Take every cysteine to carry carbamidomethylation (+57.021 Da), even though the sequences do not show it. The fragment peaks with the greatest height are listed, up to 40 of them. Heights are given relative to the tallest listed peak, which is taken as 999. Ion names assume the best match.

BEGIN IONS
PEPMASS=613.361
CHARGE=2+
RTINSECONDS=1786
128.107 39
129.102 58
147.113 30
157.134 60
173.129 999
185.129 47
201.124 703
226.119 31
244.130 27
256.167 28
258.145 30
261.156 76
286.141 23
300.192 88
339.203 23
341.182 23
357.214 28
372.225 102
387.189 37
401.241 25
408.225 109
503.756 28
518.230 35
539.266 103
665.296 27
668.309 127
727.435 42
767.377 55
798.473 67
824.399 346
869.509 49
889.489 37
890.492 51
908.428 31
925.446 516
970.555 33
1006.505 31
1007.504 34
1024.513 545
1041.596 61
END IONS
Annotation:
147.113  y1+ +K
372.225  y4+ +PGA
727.435  y7+ +LLQ[+0.9840]
798.473  y8+ +A
869.509  y9+ +A
970.555  y10+ +T
1041.596  y11+ +A
185.129  b2+ +AI
256.167  b3+ +A
357.214  b4+ +T
129.102  y1-H2O+
201.124  y2-NH3+
258.145  y3-NH3+
339.203  b4-H2O+
157.134  a2+
226.119  internal-PGA
244.130  internal-ATA
Candidates, best first:
1. AIATAALLQ[+0.9840]PGAK - 95%
Formula: C55H96N14O17
Calculated mass: 1224.7078 Da
Intensity explained: 30%
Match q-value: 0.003
Species: Ferrimicrobium acidiphilum

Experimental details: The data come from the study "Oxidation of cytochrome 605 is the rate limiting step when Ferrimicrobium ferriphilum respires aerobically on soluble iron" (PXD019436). Species: Ferrimicrobium acidiphilum DSM 19497. Recorded for this sample: strain: DSM 19497; material: cells. Digestion: trypsin. Peptides were fragmented with HCD and the spectra were recorded on Orbitrap Fusion.